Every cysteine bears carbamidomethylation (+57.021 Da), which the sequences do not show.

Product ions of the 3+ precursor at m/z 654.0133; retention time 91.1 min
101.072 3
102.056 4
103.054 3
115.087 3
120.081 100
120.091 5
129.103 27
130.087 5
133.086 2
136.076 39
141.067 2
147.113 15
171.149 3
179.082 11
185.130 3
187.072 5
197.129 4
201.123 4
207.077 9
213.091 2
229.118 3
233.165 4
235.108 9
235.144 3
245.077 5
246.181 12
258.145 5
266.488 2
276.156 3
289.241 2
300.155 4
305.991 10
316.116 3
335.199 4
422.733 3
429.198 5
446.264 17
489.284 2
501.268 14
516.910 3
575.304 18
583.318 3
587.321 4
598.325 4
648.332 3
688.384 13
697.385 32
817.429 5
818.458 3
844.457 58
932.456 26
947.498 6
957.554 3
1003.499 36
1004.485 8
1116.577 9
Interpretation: SGIKDPVFIADEIEGLEK, near certain, 99%
Mass error: -1.0 ppm; Explained intensity: 72%; Cleavages seen: 13 of 17; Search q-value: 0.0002; Residues the ladder does not order: S1-I3, K4-D5, G15-L16
Ion assignments: 102.056 imm(E); 120.081 imm(F); 129.103 y1-H2O; 130.087 y1-NH3; 147.113 y1; 185.130 int. IA; 187.072 int. AD; 197.129 int. PV; 245.077 int. DE; 258.145 b3; 276.156 y2; 300.155 int. IAD; 316.116 int. ADE; 422.733 b8^2+; 429.198 int. IADE; 446.264 y4; 501.268 b5; 575.304 y5; 598.325 b6; 648.332 precursor-NH3^3+; 688.384 y6; 697.385 b7; 817.429 y7; 844.457 b8; 932.456 y8; 957.554 b9; 1003.499 y9; 1116.577 y10

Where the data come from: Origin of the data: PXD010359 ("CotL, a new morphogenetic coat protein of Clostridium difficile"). Material from Clostridioides difficile 630 was analysed. Proteins were digested with trypsin. MS instrument: Q Exactive HF | fragmentation: HCD.